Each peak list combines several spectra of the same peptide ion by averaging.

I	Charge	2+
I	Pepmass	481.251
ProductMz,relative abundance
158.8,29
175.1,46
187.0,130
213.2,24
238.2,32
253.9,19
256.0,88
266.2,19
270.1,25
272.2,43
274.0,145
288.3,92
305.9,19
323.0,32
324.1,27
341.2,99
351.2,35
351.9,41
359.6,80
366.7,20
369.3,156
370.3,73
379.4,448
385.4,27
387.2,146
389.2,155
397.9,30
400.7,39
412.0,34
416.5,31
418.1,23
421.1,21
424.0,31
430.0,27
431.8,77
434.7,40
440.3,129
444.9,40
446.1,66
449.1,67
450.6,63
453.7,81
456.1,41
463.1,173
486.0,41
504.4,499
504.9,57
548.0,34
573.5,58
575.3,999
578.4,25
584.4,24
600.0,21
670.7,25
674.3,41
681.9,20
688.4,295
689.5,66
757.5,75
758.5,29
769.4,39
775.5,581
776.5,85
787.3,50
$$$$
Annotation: 175.1 (y1), 187.0 (b2), 256.0 (b3-H2O), 274.0 (b3), 288.3 (y2), 369.3 (b4-H2O), 379.4 (y7-H2O(2+)), 387.2 (b4), 389.2 (y3), 440.3 (b5-H2O), 504.4 (y4), 575.3 (y5), 674.3 (b7), 688.4 (y6), 689.5 (y6+i), 757.5 (y7-H2O), 769.4 (b8-H2O), 775.5 (y7), 776.5 (y7+i), 787.3 (b8)
Possible sequences: {"GESLADTIR": "99%"}
Modified residues: none
Calculated monoisotopic mass: 960.4876 Da
Matched intensity: 70%
Protein match: Multifunctional protein ura1 (ura1, Q09794)
Position in protein: 2017-2025
Protein's organism: Schizosaccharomyces pombe

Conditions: The sample was prepared from Schizosaccharomyces pombe. Spectra were acquired by CID fragmentation. The fragment scans are low resolution (about ±0.5 m/z).